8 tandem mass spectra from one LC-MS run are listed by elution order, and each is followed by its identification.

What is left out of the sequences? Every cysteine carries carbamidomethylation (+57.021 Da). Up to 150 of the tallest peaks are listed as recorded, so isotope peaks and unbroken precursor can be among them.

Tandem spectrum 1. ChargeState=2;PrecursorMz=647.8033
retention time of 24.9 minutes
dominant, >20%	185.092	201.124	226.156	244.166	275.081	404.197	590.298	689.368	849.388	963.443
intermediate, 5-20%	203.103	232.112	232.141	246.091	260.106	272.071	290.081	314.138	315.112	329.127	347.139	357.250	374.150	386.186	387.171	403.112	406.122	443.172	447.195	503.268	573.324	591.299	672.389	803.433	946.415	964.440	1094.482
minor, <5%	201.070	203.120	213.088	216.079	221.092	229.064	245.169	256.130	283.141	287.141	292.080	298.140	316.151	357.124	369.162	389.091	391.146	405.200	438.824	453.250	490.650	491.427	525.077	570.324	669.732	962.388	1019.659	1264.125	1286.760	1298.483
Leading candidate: SIMNCVSVCPK
Conf.: confident, 99%
Theoretical neutral mass: 1293.5880 Da
Mass error: +3.2 ppm
Measured neutral mass: 1293.592 Da
Marked peaks: 244.166 (y2 +PK) | 404.197 (y3 +C) | 503.268 (y4 +V) | 590.298 (y5 +S) | 689.368 (y6 +V) | 963.443 (y8 +NC) | 1094.482 (y9 +M) | 201.124 (b2 +SI) | 226.156 (y2-H2O) | 386.186 (y3-H2O) | 387.171 (y3-NH3) | 287.141 (y5-NH3 2+) | 946.415 (y8-NH3) | 232.112 (internal CV-CO) | 246.091 (internal MN) | 260.106 (internal CV) | 275.081 (internal NC) | 329.127 (internal CVS-H2O) | 347.139 (internal CVS) | 374.150 (internal NCV) | 406.122 (internal MNC) | 245.169 (y2 13C) | 405.200 (y3 13C) | 591.299 (y5 13C) | 964.440 (y8 13C)

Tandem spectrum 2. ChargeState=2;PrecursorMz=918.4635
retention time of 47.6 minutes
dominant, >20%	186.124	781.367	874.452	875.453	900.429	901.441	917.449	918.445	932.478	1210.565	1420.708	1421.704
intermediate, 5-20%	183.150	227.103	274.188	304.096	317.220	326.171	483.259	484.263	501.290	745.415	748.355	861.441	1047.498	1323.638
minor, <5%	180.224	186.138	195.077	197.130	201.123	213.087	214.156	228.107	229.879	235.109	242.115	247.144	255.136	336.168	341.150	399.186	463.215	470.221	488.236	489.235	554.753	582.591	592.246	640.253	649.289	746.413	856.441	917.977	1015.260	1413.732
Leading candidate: ETGKPIYN[+0.9840]AIVWQCR
Conf.: confident, 99%
Theoretical neutral mass: 1834.9036 Da
Mass error: +4.8 ppm
Measured neutral mass: 1834.912 Da
Marked peaks: 463.215 (y3 +QCR) | 649.289 (y4 +W) | 748.355 (y5 +V) | 861.441 (y6 +I) | 932.478 (y7 +A) | 1047.498 (y8 +N[+0.9840]) | 1210.565 (y9 +Y) | 1323.638 (y10 +I) | 1420.708 (y11 +P) | 488.236 (b9 2+) | 213.087 (b2-H2O) | 399.186 (b4-NH3) | 489.235 (internal PIYN[+0.9840]) | 1421.704 (y11 13C)

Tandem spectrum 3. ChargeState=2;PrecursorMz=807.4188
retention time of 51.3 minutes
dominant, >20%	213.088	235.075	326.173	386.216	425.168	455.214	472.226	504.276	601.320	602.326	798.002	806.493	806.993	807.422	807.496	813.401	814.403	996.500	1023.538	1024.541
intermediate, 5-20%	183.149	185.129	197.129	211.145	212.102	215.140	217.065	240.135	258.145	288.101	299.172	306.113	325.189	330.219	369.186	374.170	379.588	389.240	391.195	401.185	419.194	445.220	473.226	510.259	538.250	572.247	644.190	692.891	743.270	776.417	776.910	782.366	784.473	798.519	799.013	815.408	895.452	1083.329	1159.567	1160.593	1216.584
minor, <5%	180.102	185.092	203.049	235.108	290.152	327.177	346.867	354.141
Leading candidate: ALM[+15.9949]SAVPIPDPDLEK isolated at M+2
Conf.: confident, 99%
Theoretical neutral mass: 1610.8226 Da
Measured neutral mass: 1612.823 Da (M+2 peak)
Marked peaks: 389.240 (y3 +LEK) | 601.320 (y5 +PD) | 813.401 (y7 +PD) | 1023.538 (y9 +PI) | 185.129 (b2 +AL) | 419.194 (b4 +M[+15.9949]S) | 258.145 (y2-H2O) | 401.185 (b4-H2O) | 472.226 (b5-H2O) | 288.101 (internal M[+15.9949]SA-H2O) | 306.113 (internal M[+15.9949]SA) | 326.173 (internal IPD) | 425.168 (internal PDPD) | 455.214 (internal PDLE) | 538.250 (internal PDPDL) | 327.177 (internal IPD 13C) | 473.226 (b5-H2O 13C) | 602.326 (y5 13C) | 814.403 (y7 13C) | 815.408 (y7 13C2) | 1024.541 (y9 13C)

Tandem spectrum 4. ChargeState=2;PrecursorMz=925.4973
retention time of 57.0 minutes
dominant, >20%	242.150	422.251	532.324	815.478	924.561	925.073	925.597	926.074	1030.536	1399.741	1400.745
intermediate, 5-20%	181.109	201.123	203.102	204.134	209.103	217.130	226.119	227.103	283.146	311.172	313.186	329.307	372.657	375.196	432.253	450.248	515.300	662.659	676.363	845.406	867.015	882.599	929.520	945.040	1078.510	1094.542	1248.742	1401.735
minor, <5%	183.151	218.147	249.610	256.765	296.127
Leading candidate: LQAHPEMLNPSVPLFR isolated at M+1
Conf.: probable, 90%
Theoretical neutral mass: 1847.9716 Da
Measured neutral mass: 1848.980 Da (M+1 peak)
Marked peaks: 532.324 (y4) | 815.478 (y7 +PSV) | 929.520 (y8 +N) | 1399.741 (y12) | 242.150 (b2 +LQ) | 313.186 (b3 +A) | 450.248 (b4 +H) | 515.300 (y4-NH3) | 422.251 (a4) | 181.109 (internal AH-CO) | 209.103 (internal AH) | 227.103 (internal PE) | 1400.745 (y12 13C)

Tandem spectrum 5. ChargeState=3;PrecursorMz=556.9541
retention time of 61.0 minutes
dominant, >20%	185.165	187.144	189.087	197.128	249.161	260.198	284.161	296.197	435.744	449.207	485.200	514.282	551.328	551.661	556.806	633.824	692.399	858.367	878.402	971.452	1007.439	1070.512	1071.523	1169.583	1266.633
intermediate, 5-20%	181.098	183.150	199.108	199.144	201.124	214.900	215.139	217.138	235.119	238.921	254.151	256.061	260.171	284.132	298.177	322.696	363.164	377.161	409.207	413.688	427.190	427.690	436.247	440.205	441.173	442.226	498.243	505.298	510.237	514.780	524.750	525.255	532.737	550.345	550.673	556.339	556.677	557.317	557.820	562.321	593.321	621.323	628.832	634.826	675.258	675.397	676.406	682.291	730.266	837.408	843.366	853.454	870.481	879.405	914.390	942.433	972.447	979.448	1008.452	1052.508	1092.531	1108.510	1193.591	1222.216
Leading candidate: STLTPVVISNMDEIK + a sodium ion in place of a proton (+21.982 Da) (site open)
Conf.: probable, 90%
Measured neutral mass: 1667.840 Da
Marked peaks: 260.198 (y2 +IK) | 858.367 (y7) | 971.452 (y8 +I) | 1070.512 (y9 +V) | 1169.583 (y10 +V) | 1266.633 (y11 +P) | 633.824 (y11 2+) | 189.087 (b2 +ST) | 377.161 (y6-H2O 2+) | 1052.508 (y9-H2O) | 284.161 (b3-H2O) | 296.197 (internal PVV) | 298.177 (internal TPV) | 972.447 (y8 13C) | 1071.523 (y9 13C)

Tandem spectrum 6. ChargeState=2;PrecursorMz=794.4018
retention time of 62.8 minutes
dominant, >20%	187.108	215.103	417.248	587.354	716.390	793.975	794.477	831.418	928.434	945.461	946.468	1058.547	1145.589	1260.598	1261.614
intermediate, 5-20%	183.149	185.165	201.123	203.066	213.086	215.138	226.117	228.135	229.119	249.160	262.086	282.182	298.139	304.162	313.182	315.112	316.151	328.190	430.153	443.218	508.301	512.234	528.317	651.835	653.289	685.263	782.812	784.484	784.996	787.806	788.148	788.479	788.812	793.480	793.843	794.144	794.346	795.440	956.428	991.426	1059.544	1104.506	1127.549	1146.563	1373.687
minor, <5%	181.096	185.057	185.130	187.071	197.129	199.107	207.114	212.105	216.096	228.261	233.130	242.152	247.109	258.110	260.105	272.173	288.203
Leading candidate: DVLDSINDEAVIER
Conf.: confident, 99%
Theoretical neutral mass: 1586.7788 Da
Mass error: +6.5 ppm
Measured neutral mass: 1586.789 Da
Marked peaks: 304.162 (y2 +ER) | 417.248 (y3 +I) | 587.354 (y5 +AV) | 716.390 (y6 +E) | 831.418 (y7 +D) | 945.461 (y8 +N) | 1058.547 (y9 +I) | 1145.589 (y10 +S) | 1260.598 (y11 +D) | 1373.687 (y12 +L) | 215.103 (b2 +DV) | 328.190 (b3 +L) | 443.218 (b4 +D) | 928.434 (y8-NH3) | 1127.549 (y10-H2O) | 512.234 (b5-H2O) | 187.108 (a2) | 185.057 (internal DS-H2O) | 201.123 (internal SI) | 203.066 (internal DS) | 228.135 (internal IN) | 229.119 (internal LD) | 298.139 (internal LDS-H2O) | 316.151 (internal LDS) | 946.468 (y8 13C) | 1059.544 (y9 13C)

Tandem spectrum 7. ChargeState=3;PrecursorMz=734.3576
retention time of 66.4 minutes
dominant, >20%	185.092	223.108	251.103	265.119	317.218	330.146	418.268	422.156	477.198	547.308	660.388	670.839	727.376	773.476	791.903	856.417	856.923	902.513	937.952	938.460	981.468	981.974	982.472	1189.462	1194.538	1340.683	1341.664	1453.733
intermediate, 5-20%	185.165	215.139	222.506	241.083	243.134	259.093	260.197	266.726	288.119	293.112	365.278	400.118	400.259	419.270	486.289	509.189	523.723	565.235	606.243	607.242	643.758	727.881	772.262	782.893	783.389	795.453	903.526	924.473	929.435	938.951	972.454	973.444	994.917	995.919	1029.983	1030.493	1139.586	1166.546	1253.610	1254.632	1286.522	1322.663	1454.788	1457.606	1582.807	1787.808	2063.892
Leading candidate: AAPSYEELSNSQELLETGIK + a sodium ion in place of a proton (+21.982 Da) (site open)
Conf.: probable, 90%
Measured neutral mass: 2200.051 Da
Marked peaks: 260.197 (y2 +IK) | 317.218 (y3 +G) | 418.268 (y4 +T) | 547.308 (y5 +E) | 660.388 (y6 +L) | 773.476 (y7 +L) | 1139.586 (y10 +SQE[+21.9819]) | 1253.610 (y11 +N) | 1340.683 (y12 +S) | 670.839 (y12 2+) | 1453.733 (y13 +L) | 727.376 (y13 2+) | 1582.807 (y14 +E) | 791.903 (y14 2+) | 856.417 (y15 2+ +E) | 937.952 (y16 2+ +Y) | 981.468 (y17 2+ +S) | 1029.983 (y18 2+ +P) | 400.259 (y4-H2O) | 1322.663 (y12-H2O) | 782.893 (y14-H2O 2+) | 783.389 (y14-NH3 2+) | 929.435 (y16-NH3 2+) | 972.454 (y17-H2O 2+) | 185.092 (internal PS) | 215.139 (internal EL-CO) | 223.108 (internal SY-CO) | 241.083 (internal EE-H2O) | 243.134 (internal EL) | 251.103 (internal SY) | 259.093 (internal EE) | 265.119 (internal YE-CO) | 288.119 (internal ETG) | 293.112 (internal YE) | 422.156 (internal YEE) | 477.198 (internal PSYE) | 509.189 (internal SYEE) | 606.243 (internal PSYEE) | 419.270 (y4 13C) | 607.242 (internal PSYEE 13C) | 727.881 (y13 2+ 13C) | 856.923 (y15 2+ 13C) | 938.460 (y16 2+ 13C) | 981.974 (y17 2+ 13C) | 982.472 (y17 2+ 13C2) | 1030.493 (y18 2+ 13C)

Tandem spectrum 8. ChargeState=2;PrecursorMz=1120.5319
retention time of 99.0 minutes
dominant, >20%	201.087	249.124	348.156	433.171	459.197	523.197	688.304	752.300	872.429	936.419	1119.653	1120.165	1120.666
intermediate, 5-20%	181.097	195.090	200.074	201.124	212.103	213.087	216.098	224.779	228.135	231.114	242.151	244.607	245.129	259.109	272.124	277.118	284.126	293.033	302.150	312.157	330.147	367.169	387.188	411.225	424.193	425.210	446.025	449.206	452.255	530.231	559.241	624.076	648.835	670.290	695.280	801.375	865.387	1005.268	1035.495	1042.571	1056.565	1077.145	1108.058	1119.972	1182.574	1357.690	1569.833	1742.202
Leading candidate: EFAEATGIDSLAVAIGTAHGM[+15.9949]Y
Conf.: probable, 90%
Theoretical neutral mass: 2239.0467 Da
Mass error: +1.1 ppm
Measured neutral mass: 2239.049 Da
Marked peaks: 523.197 (y4) | 695.280 (y6 +TA) | 752.300 (y7 +G) | 865.387 (y8 +I) | 936.419 (y9 +A) | 1035.495 (y10 +V) | 277.118 (b2 +EF) | 348.156 (b3 +A) | 459.197 (y4-CH4SO) | 688.304 (y7-CH4SO) | 872.429 (y9-CH4SO) | 259.109 (b2-H2O) | 330.147 (b3-H2O) | 530.231 (b5-H2O) | 801.375 (b8-H2O) | 249.124 (a2) | 195.090 (internal HG) | 201.087 (internal AE) | 201.124 (internal SL) | 242.151 (internal AVA) | 272.124 (internal AEA) | 387.188 (internal TGID)

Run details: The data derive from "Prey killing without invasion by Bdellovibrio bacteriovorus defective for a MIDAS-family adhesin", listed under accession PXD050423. Proteomics of empty E. coli prey bdelloplasts left after predation by a Bdellovibrio bacteriovorus mutant lacking the MIDAS adhesin gene bd0875. The aim was to show that predator proteins secreted during failed invasion remain in the dead prey. A single enriched sample was analysed. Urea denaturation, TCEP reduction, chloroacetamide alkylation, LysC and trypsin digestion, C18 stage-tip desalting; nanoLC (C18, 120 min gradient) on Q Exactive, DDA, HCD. Sample details: organism: Escherichia coli prey with Bdellovibrio bacteriovorus predator; strain: B. bacteriovorus HD100 Δbd0875 on E. coli S17-1; material: empty bdelloplasts enriched by Percoll gradient; genotype: predator deletion of bd0875 (MIDAS adhesin). Cleavage enzyme: trypsin. Run on Q Exactive, fragmented with HCD.